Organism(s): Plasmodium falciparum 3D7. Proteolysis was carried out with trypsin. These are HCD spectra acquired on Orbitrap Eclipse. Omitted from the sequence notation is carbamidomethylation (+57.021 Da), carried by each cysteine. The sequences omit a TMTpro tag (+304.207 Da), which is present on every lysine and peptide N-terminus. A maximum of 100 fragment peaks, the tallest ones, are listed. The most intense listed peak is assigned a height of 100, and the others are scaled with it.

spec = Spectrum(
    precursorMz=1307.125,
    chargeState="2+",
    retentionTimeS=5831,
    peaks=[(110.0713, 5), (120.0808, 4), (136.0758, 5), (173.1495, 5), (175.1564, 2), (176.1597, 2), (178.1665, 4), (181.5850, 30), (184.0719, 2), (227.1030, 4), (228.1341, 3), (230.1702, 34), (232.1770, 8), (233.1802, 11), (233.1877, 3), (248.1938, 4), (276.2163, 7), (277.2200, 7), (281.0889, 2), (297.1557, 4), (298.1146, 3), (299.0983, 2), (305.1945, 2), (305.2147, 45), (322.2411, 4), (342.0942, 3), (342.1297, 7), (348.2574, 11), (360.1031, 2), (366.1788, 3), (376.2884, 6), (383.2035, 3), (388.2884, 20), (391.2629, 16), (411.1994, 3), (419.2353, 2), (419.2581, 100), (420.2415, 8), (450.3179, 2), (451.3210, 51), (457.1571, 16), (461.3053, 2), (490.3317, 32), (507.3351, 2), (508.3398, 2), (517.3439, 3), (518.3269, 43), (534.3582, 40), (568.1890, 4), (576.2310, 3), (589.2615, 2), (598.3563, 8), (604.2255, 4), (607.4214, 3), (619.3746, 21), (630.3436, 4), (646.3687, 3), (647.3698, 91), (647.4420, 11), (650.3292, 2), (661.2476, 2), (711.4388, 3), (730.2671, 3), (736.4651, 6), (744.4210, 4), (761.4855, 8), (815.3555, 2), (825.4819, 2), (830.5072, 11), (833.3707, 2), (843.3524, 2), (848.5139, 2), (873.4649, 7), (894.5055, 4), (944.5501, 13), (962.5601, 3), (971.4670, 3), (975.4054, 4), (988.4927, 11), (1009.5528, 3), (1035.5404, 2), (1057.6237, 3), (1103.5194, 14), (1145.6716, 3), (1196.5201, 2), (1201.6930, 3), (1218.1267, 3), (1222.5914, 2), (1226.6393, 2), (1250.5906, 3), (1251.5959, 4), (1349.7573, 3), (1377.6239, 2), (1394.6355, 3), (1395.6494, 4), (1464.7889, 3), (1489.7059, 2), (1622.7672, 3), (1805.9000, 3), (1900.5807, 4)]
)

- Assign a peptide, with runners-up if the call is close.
  NVEPEDDFGSLNS[+79.9663]NIM[+15.9949]K
Confidence: 0.95
Other possibilities: none close

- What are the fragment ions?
  451.3210 y(1)
598.3563 y(2)
711.4388 y(3)
825.4819 y(4)
419.2581 b(1)
518.3269 b(2)
647.3698 b(3)
744.4210 b(4)
873.4649 b(5)
988.4927 b(6)
1103.5194 b(7)
1250.5906 b(8)
1394.6355 b(10)
534.3582 y(2)-CH4SO
647.4420 y(3)-CH4SO
761.4855 y(4)-CH4SO
894.5055 y(5)-H3PO4
630.3436 b(3)-NH3
971.4670 b(6)-NH3
1377.6239 b(10)-NH3
1489.7059 b(11)-H2O
391.2629 a(1)
490.3317 a(2)
619.3746 a(3)
1222.5914 a(8)
227.1030 EP internal
228.1341 LN internal
342.0942 EDD-H2O internal
342.1297 PED internal
360.1031 EDD internal
457.1571 PEDD internal
604.2255 PEDDF internal
661.2476 PEDDFG internal
120.0808 imm. F
305.2147 tag ion
1251.5959 b(8) M+1
1395.6494 b(10) M+1

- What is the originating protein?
  GYF domain-containing protein (PF3D7_0604500, C6KSP3), residues 1883 to 1899.

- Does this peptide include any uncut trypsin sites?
  No site was missed.

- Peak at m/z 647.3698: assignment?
  m/z 647.3698 is assigned as b(3), that is, the first 3 residues (NVE), charge 1+.